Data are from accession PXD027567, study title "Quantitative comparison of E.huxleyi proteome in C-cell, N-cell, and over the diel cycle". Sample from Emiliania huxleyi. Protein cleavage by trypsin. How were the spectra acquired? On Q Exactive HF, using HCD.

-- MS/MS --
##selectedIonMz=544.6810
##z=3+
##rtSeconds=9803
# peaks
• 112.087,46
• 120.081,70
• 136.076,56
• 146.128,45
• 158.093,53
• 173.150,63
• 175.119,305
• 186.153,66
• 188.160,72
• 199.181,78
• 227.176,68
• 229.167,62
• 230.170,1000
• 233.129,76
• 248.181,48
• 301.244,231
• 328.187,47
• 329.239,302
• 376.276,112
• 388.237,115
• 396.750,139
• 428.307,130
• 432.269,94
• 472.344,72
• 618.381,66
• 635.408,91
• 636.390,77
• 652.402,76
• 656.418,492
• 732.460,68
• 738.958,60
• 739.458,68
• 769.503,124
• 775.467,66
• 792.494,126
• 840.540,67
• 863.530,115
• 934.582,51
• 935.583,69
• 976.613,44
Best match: (tmt)-VVDLLAPYK(tmt)R (prob. 99%)
PTMs: a TMT 6/10/11-plex tag on the N-terminus and a TMT 6/10/11-plex tag on K9; Calculated monoisotopic mass: 1631.0176 Da; Precursor error: +2.2 ppm; Backbone bonds with an ion: 6 of 9; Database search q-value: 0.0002; Organism: Emiliania huxleyi; Measured neutral mass: 1631.021 Da; Order not shown by the fragments: D3-L4, P7-K9
Peaks accounted for: 112.09 is immonium R-NH3, 136.08 is immonium Y, 158.09 is y1-NH3, 175.12 is y1, 199.18 is internal LL-CO, 227.18 is internal LL, 230.17 is intact tag, 301.24 is a1, 328.19 is internal VDL, 329.24 is b1, 388.24 is y4-NH3(2+), 396.75 is y4(2+), 428.31 is b2, 432.27 is y5(2+), 618.38 is internal PYK(tmt), 652.40 is y9(2+), 656.42 is b4, 769.50 is b5, 775.47 is y4-NH3, 792.49 is y4, 840.54 is b6, 863.53 is y5, 976.61 is y6